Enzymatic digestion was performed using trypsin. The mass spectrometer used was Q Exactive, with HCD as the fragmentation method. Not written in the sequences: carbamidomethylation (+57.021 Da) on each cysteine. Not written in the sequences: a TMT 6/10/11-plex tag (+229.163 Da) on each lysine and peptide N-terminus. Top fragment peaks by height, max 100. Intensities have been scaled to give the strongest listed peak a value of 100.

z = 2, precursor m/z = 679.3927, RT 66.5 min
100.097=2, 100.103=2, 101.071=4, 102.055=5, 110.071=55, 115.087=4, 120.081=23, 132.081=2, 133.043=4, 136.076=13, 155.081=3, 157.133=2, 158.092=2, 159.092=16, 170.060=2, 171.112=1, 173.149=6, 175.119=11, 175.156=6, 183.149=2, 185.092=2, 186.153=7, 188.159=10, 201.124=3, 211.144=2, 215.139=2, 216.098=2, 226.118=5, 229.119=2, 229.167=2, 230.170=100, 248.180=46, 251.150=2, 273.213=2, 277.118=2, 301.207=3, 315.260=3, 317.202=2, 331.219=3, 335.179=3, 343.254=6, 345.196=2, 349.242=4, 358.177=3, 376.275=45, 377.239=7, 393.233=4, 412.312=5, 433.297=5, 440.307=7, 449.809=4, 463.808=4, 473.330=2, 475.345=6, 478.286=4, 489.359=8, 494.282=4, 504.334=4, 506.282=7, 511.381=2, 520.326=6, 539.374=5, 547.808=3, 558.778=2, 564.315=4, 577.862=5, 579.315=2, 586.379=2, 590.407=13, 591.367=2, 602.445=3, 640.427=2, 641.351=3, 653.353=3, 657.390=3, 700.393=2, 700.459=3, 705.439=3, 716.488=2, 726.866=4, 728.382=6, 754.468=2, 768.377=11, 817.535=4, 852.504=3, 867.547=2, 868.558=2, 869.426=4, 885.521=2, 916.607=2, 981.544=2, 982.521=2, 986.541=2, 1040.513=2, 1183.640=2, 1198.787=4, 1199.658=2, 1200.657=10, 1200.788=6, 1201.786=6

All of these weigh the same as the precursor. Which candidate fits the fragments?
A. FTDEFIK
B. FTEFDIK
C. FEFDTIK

C; FEFDTIK. Matched fragment ions of the b and y series: 7 for A, 7 for B and 11 for C.

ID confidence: confident
Identified fragments:
102.055  imm E
120.081  imm F
230.170  tag ion
349.242  a1
376.275  y1
377.239  b1
478.286  a2
489.359  y2
506.282  b2
590.407  y3
653.353  b3
705.439  y4
768.377  b4
852.504  y5
869.426  b5
981.544  y6